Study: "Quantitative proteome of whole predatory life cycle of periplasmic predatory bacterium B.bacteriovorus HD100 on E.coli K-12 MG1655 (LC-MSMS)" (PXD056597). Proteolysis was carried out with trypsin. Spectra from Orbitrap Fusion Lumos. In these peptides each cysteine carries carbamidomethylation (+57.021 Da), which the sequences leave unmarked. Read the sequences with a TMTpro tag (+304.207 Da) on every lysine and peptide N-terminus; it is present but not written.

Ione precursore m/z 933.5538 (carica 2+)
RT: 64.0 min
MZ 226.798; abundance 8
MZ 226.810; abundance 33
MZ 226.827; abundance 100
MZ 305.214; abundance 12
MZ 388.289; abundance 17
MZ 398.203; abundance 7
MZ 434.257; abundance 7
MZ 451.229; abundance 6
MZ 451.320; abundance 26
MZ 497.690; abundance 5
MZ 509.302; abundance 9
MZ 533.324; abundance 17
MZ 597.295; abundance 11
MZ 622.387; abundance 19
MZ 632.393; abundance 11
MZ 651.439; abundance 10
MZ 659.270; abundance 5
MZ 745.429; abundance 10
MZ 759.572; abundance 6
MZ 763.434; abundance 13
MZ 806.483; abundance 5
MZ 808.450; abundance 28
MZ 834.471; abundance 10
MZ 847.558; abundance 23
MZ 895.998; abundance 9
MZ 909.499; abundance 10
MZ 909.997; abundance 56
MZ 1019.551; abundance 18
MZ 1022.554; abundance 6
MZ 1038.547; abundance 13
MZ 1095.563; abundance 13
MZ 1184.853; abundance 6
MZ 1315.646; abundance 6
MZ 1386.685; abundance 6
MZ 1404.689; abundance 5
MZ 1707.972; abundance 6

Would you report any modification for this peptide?
No, nothing to report.

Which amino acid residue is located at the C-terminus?
Lysine (K)

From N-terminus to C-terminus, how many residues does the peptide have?
Peptide length = 12 residues.

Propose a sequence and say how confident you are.
EVVMAGQPVTVK
Match confidence: very strong

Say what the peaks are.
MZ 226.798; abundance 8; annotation n/a
MZ 226.810; abundance 33; annotation n/a
MZ 226.827; abundance 100; annotation n/a
MZ 305.214; abundance 12; annotation cleaved tag
MZ 388.289; abundance 17; annotation n/a
MZ 398.203; abundance 7; annotation n/a
MZ 434.257; abundance 7; annotation b1
MZ 451.229; abundance 6; annotation n/a
MZ 451.320; abundance 26; annotation y1
MZ 497.690; abundance 5; annotation n/a
MZ 509.302; abundance 9; annotation n/a
MZ 533.324; abundance 17; annotation b2
MZ 597.295; abundance 11; annotation n/a
MZ 622.387; abundance 19; annotation n/a
MZ 632.393; abundance 11; annotation b3
MZ 651.439; abundance 10; annotation y3
MZ 659.270; abundance 5; annotation n/a
MZ 745.429; abundance 10; annotation b4-H2O
MZ 759.572; abundance 6; annotation n/a
MZ 763.434; abundance 13; annotation b4
MZ 806.483; abundance 5; annotation n/a
MZ 808.450; abundance 28; annotation n/a
MZ 834.471; abundance 10; annotation b5
MZ 847.558; abundance 23; annotation y5
MZ 895.998; abundance 9; annotation n/a
MZ 909.499; abundance 10; annotation n/a
MZ 909.997; abundance 56; annotation n/a
MZ 1019.551; abundance 18; annotation b7
MZ 1022.554; abundance 6; annotation n/a
MZ 1038.547; abundance 13; annotation n/a
MZ 1095.563; abundance 13; annotation n/a
MZ 1184.853; abundance 6; annotation n/a
MZ 1315.646; abundance 6; annotation n/a
MZ 1386.685; abundance 6; annotation n/a
MZ 1404.689; abundance 5; annotation n/a
MZ 1707.972; abundance 6; annotation n/a